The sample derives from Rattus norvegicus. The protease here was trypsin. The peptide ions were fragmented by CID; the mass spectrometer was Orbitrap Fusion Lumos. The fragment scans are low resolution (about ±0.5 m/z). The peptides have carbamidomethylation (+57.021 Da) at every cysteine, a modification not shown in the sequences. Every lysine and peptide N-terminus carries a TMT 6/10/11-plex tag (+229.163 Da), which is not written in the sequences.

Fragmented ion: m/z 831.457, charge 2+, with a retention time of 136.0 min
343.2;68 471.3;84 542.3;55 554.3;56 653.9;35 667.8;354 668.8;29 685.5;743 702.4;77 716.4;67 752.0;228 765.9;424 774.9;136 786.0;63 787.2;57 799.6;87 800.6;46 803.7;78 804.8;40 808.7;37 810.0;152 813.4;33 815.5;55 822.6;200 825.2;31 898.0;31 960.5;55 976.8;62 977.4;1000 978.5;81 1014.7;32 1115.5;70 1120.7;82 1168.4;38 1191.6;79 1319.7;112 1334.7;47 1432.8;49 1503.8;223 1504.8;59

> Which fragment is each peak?
685.5: y4; 960.5: y6; 1120.7: y7; 1191.6: y8; 1319.7: y9; 343.2: b1; 471.3: b2; 542.3: b3; 702.4: b4; 977.4: b6; 1334.7: b7; 667.8: b7++; 716.4: b8++; 765.9: b9++; 822.6: precursor-H2O++; 978.5: b6 M+1

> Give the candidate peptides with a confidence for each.
LQACCDKPVL
Conf.: secure